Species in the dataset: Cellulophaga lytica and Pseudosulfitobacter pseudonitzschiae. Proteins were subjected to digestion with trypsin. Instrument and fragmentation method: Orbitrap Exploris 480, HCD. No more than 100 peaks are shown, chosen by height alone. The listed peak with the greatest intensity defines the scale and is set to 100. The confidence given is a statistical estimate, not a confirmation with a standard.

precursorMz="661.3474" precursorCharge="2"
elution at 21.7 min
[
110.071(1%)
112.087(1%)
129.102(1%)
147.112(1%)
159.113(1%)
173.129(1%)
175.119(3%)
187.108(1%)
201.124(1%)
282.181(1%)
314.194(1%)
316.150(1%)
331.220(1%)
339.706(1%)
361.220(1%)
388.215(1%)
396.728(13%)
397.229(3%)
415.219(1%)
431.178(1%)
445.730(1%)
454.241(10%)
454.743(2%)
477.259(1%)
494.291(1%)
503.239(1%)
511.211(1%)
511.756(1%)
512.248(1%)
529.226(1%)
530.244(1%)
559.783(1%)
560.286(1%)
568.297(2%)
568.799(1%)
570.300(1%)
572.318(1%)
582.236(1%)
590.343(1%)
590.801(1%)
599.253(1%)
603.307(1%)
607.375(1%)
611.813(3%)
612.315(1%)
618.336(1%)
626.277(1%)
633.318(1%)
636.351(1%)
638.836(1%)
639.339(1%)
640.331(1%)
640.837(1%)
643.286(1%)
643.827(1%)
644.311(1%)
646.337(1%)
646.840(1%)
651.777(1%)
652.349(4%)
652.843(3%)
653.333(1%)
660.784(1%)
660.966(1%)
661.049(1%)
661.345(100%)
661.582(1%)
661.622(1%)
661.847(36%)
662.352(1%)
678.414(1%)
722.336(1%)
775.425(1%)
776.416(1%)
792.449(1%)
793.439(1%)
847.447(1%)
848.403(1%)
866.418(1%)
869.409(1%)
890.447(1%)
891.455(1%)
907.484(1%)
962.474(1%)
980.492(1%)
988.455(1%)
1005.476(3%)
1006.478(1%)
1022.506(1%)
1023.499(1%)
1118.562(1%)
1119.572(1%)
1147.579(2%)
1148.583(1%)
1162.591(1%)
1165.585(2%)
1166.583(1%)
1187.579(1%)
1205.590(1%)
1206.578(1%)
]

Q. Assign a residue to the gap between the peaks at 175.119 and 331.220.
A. The gap equals 156.101 and corresponds to arginine (R), which has a residue mass of 156.101.

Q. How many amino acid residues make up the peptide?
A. 11 residues in total.

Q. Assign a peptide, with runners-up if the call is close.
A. VSIDDNALYRR 0.99

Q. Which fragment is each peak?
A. 112.087 (imm R-NH3); 159.113 (a2+); 173.129 (internal SI-CO); 175.119 (y1+); 187.108 (b2+); 201.124 (internal SI); 282.181 (b3-H2O+); 314.194 (y2-NH3+); 316.150 (internal SID); 331.220 (y2+); 339.706 (y5++); 388.215 (y6-NH3++); 396.728 (y6++); 397.229 (y6++ iso1); 415.219 (b4+); 431.178 (internal SIDD); 445.730 (y7-NH3++); 454.241 (y7++); 454.743 (y7++ iso1); 477.259 (y3-NH3+); 503.239 (y8-NH3++); 511.756 (y8++); 530.244 (b5+); 559.783 (y9-NH3++); 560.286 (y9-NH3++ iso1); 568.297 (y9++); 568.799 (y9++ iso1); 590.343 (y4-NH3+); 611.813 (y10++); 612.315 (y10++ iso1); 626.277 (b6-H2O+); 661.345 (p++); 661.847 (p++ iso1); 662.352 (p++ iso2); 775.425 (y6-NH3+); 792.449 (y6+); 890.447 (y7-NH3+); 891.455 (y7-NH3+ iso1); 907.484 (y7+); 1005.476 (y8-NH3+); 1006.478 (y8-NH3+ iso1); 1022.506 (y8+); 1118.562 (y9-NH3+); 1119.572 (y9-NH3+ iso1); 1147.579 (b10+); 1148.583 (b10+ iso1); 1205.590 (y10-NH3+)

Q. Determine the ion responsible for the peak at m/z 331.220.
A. The ion observed at m/z 331.220 is y2+. It represents the last 2 residues (RR), charge 1+.